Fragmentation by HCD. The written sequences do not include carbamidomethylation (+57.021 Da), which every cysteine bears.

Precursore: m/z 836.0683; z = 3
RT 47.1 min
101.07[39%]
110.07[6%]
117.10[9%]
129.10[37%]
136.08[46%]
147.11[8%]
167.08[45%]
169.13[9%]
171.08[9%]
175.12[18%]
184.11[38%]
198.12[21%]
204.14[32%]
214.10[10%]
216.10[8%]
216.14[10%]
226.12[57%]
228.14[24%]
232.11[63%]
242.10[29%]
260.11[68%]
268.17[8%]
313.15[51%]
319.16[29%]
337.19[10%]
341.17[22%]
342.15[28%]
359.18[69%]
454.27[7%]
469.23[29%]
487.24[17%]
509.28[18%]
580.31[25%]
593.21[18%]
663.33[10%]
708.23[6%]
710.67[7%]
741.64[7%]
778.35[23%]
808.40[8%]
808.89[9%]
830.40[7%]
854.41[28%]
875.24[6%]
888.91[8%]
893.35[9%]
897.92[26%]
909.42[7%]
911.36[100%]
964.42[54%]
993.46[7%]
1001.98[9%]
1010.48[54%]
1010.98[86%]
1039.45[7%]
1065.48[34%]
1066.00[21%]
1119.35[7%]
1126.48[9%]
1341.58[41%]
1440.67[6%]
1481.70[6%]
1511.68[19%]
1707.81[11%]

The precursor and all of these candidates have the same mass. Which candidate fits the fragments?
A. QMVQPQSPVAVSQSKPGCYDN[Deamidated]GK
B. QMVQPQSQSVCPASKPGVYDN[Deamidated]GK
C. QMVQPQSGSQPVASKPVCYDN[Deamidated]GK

QMVQPQSPVAVSQSKPGCYDN[Deamidated]GK, option A. b and y ions with a match: 15 for A, 10 for B and 10 for C.

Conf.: high
Peak annotations:
| m/z | ion |
|---|---|
| 101.07 | a1 |
| 129.10 | y1-H2O |
| 136.08 | immonium Y |
| 147.11 | y1 |
| 198.12 | QP-CO internal |
| 204.14 | y2 |
| 216.10 | QS internal |
| 216.14 | SK internal |
| 226.12 | QP internal |
| 228.14 | VQ internal |
| 232.11 | a2 |
| 242.10 | b2-H2O |
| 260.11 | b2 |
| 268.17 | PVA internal |
| 313.15 | PQS internal |
| 319.16 | y3 |
| 341.17 | b3-H2O |
| 342.15 | b3-NH3 |
| 359.18 | b3 |
| 454.27 | PVAVS internal |
| 469.23 | b4-H2O |
| 487.24 | b4 |
| 509.28 | PQSPV internal |
| 580.31 | PQSPVA internal |
| 593.21 | PGCYD internal |
| 708.23 | PGCYDN[Deamidated] internal |
| 830.40 | precursor-NH3^3+ |
| 854.41 | y16^2+ |
| 888.91 | y17-H2O^2+ |
| 893.35 | y8-H2O |
| 897.92 | y17^2+ |
| 911.36 | y8 |
| 1001.98 | y19-NH3^2+ |
| 1010.48 | y19^2+ |
| 1010.98 | y19^2+ isotope |
| 1039.45 | y9 |
| 1066.00 | y20-NH3^2+ |
| 1126.48 | y10 |
| 1341.58 | y12 |
| 1511.68 | y14 |
| 1707.81 | y16 |